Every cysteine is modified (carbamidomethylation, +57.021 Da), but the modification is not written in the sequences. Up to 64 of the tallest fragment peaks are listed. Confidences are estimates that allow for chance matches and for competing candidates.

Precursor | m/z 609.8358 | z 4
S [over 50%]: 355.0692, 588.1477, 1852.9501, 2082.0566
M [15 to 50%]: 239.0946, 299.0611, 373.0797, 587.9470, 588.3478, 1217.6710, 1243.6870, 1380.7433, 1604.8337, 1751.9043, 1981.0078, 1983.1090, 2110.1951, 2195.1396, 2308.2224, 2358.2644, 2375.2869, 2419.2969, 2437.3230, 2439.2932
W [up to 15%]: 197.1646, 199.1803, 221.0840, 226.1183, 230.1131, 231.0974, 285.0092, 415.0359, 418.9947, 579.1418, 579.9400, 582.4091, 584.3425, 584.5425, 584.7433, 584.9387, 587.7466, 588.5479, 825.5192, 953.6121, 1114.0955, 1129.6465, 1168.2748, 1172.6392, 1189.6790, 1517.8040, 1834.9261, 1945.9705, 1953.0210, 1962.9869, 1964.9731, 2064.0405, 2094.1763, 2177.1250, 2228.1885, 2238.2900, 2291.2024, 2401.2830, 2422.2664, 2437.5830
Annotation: 1129.6465 = y9; 1243.6870 = y10; 1380.7433 = y11; 1517.8040 = y12; 1604.8337 = y13; 1751.9043 = y14; 1834.9261 = y15-H2O; 1852.9501 = y15; 1962.9869 = y16-H2O; 1981.0078 = y16; 2064.0405 = y17-H2O; 2082.0566 = y17; 2177.1250 = y18-H2O; 2195.1396 = y18; 2291.2024 = y19-NH3; 2308.2224 = y19
Leading candidate: KLITQTFSHHNQLAQKTRRE (99%)
Elemental formula: C105H174N36O31
Intensity explained: 36%
Cleavages seen: 11 of 19
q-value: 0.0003
Protein: Nuclear migration protein nudC (NUDC, Q9Y266)
Species: Homo sapiens
Precursor neutral mass: 2435.314 Da

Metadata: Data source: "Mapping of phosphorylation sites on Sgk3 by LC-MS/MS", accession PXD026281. Material from Homo sapiens was analysed. Sample details: strain: HEK 293T cells (expression host); material: purified recombinant Sgk3 protein; extract: GluC digest. The protein sample was treated with Glu-C for digestion. Spectrometer: Q Exactive. Fragment m/z values are singly charged equivalents where a charge could be assigned, and as recorded otherwise.